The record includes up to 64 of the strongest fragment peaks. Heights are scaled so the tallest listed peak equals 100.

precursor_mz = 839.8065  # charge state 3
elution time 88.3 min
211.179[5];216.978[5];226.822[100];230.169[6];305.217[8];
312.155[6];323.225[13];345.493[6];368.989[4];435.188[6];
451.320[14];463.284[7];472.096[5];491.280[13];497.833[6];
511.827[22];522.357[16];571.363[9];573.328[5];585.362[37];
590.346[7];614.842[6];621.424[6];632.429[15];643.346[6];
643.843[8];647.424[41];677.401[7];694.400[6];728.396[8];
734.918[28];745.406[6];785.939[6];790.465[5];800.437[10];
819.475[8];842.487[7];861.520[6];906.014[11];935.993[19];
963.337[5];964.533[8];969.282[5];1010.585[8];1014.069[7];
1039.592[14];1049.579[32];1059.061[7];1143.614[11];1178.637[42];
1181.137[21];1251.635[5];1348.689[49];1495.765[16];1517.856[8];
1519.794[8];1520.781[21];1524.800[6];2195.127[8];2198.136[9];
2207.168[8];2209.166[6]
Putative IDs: {"[TMTpro]-GEVK[TMTpro]FPSDMVGDFVLLR": "99%"}
Formula: C103[13C]14H187N23[15N]4O31S
Precursor mass error: +0.7 ppm
Backbone bonds with an ion: 11 of 16
Protein: Glutamate--tRNA ligase (gltX, Q6MKR6)
Protein's organism: Bdellovibrio bacteriovorus
Observed mass: 2516.398 Da
Order not fixed by the main ion series: G1-E2, G11-D12, F13-V14, L15-R17
Labelled peaks:
305.217	intact tag
463.284	a2
491.280	b2
511.827	b4++
585.362	b5++
590.346	b3
647.424	y5
677.401	b7++
734.918	b8++
800.437	b9++
819.475	y7
935.993	b12++
964.533	y14++
1014.069	y15++
1049.579	y9
1059.061	b14++
1251.635	y11
1348.689	y12
1495.765	y13

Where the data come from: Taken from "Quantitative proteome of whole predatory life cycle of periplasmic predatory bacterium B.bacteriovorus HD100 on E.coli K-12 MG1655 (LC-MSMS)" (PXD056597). Source species: Bdellovibrio bacteriovorus HD100. Conditions of this sample: strain: HD100 and K-12 MG1655; material: cell pellet; genotype: wild type; medium: Ca/HEPES buffer. Digest: trypsin. The experiment used Orbitrap Fusion Lumos as its mass spectrometer.